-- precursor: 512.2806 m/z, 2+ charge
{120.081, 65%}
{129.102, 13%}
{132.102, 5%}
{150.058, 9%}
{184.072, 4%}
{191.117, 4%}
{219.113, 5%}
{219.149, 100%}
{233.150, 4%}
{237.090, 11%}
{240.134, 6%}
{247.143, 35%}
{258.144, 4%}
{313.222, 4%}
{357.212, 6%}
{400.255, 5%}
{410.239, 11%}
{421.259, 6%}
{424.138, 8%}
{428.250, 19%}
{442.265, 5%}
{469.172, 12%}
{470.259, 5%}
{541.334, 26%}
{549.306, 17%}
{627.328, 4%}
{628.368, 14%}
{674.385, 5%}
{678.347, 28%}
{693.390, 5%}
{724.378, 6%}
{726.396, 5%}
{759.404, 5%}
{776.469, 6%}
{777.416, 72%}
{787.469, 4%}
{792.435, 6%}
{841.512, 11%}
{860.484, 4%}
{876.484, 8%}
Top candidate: FVVEKALSM (confidence 99%)
Modified residues: none; Chemical formula: C47H78N10O13S; Calculated mass: 1022.5471 Da; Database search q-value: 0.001; Precursor neutral mass: 1022.547 Da; Residues the ladder does not order: K5-A6
Peak assignments:
150.058 → y(1)
237.090 → y(2)
549.306 → y(5)
678.347 → y(6)
777.416 → y(7)
876.484 → y(8)
247.143 → b(2)
674.385 → b(6)
787.469 → b(7)
759.404 → y(7)-H2O
219.149 → a(2)
240.134 → EK-H2O internal
258.144 → EK internal
313.222 → KAL internal
357.212 → VEK internal
400.255 → KALS internal
428.250 → VEKA internal
442.265 → EKAL internal
120.081 → imm F

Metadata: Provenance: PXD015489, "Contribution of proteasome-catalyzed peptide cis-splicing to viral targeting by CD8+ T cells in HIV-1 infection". Taxonomy: Homo sapiens. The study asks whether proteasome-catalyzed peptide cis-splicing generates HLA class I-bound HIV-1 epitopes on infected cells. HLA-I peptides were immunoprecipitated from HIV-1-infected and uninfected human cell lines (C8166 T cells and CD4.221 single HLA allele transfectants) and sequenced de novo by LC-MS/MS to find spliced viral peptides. Conditions of this sample: strain: CD4.221 HLA-C*03:03 transfectant; material: B cell line cells; treatment: HIV-1 NL4-3 infection; extract: HLA class I-bound peptides (W6/32 immunoprecipitation). No protease was added before measurement. These spectra were measured on Orbitrap Fusion Lumos.